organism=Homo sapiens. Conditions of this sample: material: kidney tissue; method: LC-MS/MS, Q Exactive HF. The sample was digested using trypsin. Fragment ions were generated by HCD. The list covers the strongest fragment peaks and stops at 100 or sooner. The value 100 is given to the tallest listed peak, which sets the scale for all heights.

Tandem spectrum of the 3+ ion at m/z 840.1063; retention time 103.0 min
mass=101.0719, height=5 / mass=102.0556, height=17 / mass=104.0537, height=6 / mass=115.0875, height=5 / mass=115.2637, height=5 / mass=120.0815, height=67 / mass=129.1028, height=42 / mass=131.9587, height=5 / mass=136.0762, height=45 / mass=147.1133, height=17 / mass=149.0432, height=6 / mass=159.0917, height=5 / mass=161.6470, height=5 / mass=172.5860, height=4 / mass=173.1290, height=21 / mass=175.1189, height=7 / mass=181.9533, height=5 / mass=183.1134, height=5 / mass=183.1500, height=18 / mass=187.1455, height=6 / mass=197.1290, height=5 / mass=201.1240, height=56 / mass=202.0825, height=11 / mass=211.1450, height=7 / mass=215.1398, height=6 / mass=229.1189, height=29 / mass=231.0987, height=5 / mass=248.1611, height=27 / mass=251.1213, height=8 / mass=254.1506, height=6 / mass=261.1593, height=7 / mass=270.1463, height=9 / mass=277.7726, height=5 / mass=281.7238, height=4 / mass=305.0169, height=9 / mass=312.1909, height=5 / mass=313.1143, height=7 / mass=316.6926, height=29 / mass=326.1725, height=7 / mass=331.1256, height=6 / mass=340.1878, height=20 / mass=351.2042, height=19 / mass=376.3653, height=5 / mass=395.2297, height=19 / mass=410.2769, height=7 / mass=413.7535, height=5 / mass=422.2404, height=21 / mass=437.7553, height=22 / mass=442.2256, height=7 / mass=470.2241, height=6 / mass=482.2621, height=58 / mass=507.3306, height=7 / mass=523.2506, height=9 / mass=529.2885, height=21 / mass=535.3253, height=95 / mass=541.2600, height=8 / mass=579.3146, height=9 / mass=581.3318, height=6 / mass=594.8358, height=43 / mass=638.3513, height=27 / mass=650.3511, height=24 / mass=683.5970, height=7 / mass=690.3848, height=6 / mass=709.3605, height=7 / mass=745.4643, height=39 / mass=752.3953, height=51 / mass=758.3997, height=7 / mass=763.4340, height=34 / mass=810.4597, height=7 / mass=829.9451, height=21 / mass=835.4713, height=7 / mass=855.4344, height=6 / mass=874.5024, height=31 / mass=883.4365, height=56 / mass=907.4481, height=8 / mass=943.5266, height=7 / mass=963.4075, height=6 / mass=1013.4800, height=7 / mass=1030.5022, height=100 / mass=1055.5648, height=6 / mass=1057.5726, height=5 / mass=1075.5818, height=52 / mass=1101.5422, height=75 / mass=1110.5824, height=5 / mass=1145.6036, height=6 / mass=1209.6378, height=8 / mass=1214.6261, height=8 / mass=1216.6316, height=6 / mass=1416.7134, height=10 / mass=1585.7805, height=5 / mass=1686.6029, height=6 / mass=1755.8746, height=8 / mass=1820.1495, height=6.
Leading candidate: DLPPGVALPLESNLAFMNGVSFTK via the M+1 peak
Confidence: strong, 85%
Alternative assignments: DLPPGVALPLESN[Deamidated]LAFMNGVSFTK (very weak, 5%)
Either deamidation, or the instrument picked a heavier isotope.
Modified residues: none
Chemical formula: C115H181N27O34S
Explained intensity: 61%
Cleavages seen: 16 of 23
Protein: Iron-sulfur cluster assembly factor IBA57, mitochondrial (IBA57, Q5T440)
Protein's organism: Homo sapiens
Residues whose order the peaks leave open: D1-L2, P4-V6, P9-N13
Assigned peaks, taking the likeliest candidate: y1 = 147.1133; y2 = 248.1611; y3 = 395.2297; y4 = 482.2621; y5 = 581.3318; y6 = 638.3513; y7 = 752.3953; y8 = 883.4365; y8++ = 442.2256; y9 = 1030.5022; y10 = 1101.5422; y11 = 1214.6261; b2 = 229.1189; b3 = 326.1725; b6 = 579.3146; b7 = 650.3511; b8 = 763.4340; y1-H2O = 129.1028; y9-NH3 = 1013.4800; a2 = 201.1240; internal LP-CO = 183.1500; internal SN = 202.0825; internal LP = 211.1450; internal PGV = 254.1506; internal ESN-H2O = 313.1143; internal ESN = 331.1256; internal PLE = 340.1878; internal PPGV = 351.2042; internal PPGVA = 422.2404; internal PPGVAL = 535.3253; internal PLESN = 541.2600; imm(E) = 102.0556; imm(M) = 104.0537; imm(F) = 120.0815